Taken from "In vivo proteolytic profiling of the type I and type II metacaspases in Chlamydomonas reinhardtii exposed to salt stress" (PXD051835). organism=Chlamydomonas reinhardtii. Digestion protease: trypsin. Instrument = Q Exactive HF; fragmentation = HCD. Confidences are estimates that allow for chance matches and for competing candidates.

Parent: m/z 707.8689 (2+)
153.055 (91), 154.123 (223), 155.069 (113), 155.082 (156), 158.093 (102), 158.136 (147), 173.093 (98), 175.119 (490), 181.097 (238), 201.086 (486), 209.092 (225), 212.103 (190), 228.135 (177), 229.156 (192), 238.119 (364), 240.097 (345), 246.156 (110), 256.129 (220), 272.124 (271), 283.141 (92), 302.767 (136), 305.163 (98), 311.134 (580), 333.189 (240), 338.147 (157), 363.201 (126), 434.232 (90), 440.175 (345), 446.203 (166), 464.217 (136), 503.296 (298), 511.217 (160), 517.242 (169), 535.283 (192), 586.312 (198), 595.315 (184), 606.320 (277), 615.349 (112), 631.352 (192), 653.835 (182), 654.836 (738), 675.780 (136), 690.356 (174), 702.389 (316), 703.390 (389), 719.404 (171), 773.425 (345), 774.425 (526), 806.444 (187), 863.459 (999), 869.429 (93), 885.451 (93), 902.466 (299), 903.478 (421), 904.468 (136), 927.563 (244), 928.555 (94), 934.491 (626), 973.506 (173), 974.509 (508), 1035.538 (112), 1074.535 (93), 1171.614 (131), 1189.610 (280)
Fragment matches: 158.093 y(1)-17, 175.119 y(1), 209.092 b(2)-17, 238.119 internal PGT-18, 256.129 internal PGT, 305.163 b(3)-18, 363.201 y(3), 434.232 y(4), 464.217 b(5)-17, 535.283 y(5), 586.312 y(13)-18(2+), 595.315 y(13)(2+), 606.320 y(6), 702.389 y(7)-17, 719.404 y(7), 806.444 y(8), 863.459 y(9), 934.491 y(10), 1035.538 y(11), 1074.535 y(12)-18, 1171.614 y(13)-18, 1189.610 y(13)
Putative peptide: QPPGTAGSLATASTR
Estimated confidence: confident, 99%
Also possible: nothing close
Precursor error: +1.4 ppm; Intensity explained: 36%; Observed mass: 1413.723 Da; Order not shown by the fragments: Q1-P2, P3-G4, S13-T14